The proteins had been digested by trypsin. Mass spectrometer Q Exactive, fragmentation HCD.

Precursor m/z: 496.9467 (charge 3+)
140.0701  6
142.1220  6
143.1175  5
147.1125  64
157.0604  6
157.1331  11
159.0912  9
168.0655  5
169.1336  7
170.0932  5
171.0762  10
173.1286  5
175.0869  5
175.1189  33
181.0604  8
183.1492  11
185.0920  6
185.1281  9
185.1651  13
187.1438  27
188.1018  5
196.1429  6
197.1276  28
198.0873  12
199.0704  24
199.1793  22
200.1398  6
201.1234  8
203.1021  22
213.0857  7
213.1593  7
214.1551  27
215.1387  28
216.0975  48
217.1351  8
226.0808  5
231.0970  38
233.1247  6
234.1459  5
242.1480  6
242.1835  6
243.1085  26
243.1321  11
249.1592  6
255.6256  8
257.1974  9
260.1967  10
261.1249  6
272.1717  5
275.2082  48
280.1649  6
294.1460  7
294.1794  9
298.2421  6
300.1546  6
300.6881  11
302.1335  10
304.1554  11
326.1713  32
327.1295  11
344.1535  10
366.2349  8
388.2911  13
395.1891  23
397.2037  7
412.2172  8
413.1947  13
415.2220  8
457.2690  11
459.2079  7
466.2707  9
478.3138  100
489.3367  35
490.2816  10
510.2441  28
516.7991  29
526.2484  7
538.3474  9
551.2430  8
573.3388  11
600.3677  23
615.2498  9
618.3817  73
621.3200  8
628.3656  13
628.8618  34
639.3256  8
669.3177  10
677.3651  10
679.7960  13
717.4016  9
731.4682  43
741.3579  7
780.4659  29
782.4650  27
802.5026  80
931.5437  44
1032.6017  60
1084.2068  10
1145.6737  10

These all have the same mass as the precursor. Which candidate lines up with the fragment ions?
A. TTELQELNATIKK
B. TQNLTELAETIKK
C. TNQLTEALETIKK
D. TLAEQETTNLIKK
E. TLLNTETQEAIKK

C.

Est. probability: 99%
Labelled peaks:
147.1125: y1+
275.2082: y2+
388.2911: y3+
489.3367: y4+
618.3817: y5+
731.4682: y6+
366.2349: y6++
802.5026: y7+
931.5437: y8+
466.2707: y8++
1032.6017: y9+
516.7991: y9++
1145.6737: y10+
573.3388: y10++
216.0975: b2+
344.1535: b3+
257.1974: y2-H2O+
600.3677: y5-H2O+
300.6881: y5-H2O++
457.2690: y8-H2O++
628.3656: y11-H2O++
628.8618: y11-NH3++
198.0873: b2-H2O+
199.0704: b2-NH3+
327.1295: b3-NH3+
669.3177: b6-H2O+
188.1018: a2+
157.1331: int(AL-CO)
185.1281: int(AL)
187.1438: int(LT-CO)
197.1276: int(LT-H2O)
203.1021: int(TE-CO)
213.0857: int(TE-H2O)
214.1551: int(QL-CO)
215.1387: int(LT)
231.0970: int(TE)
242.1480: int(QL)
242.1835: int(IK)
243.1085: int(NQ)
243.1321: int(LE)
302.1335: int(TEA)